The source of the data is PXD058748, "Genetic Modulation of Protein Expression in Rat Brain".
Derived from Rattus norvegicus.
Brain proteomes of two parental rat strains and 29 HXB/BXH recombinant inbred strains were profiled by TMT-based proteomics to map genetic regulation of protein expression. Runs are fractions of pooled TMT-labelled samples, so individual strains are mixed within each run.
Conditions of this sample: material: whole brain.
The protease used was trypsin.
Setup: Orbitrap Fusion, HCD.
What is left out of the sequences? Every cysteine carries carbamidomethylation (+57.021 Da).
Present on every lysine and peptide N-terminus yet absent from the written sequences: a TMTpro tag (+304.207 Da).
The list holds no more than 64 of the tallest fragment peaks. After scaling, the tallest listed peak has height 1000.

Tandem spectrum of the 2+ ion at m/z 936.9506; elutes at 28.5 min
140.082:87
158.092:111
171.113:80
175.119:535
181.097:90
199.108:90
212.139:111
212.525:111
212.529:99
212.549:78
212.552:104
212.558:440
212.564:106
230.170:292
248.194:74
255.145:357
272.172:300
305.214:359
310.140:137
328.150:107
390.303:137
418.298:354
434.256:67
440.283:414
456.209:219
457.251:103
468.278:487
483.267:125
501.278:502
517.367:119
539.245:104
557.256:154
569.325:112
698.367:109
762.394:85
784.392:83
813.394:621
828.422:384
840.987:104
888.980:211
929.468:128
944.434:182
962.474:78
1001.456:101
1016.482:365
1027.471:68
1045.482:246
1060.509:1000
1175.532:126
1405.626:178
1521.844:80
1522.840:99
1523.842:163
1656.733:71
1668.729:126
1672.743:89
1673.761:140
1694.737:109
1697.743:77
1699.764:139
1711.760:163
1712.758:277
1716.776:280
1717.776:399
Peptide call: YTEDMTPTEQTPR [firm]
Mass error: -1.6 ppm
Matched intensity: 56%
Species: Rattus norvegicus
Observed mass: 1871.887 Da
Order not shown by the fragments: P7-E9, Q10-T11
What each peak is:
158.092 y1-NH3
171.113 int TP-CO
175.119 y1
181.097 int TP-H2O
199.108 int TP
255.145 y2-NH3
272.172 y2
305.214 cleaved tag
310.140 int PTE-H2O
328.150 int PTE
440.283 a1
456.209 int PTEQ
468.278 b1
483.267 y4-H2O
501.278 y4
557.256 int PTEQT
569.325 b2
698.367 b3
813.394 b4
828.422 y7
929.468 y8
944.434 b5
1027.471 b6-H2O
1045.482 b6
1060.509 y9
1175.532 y10
1405.626 y12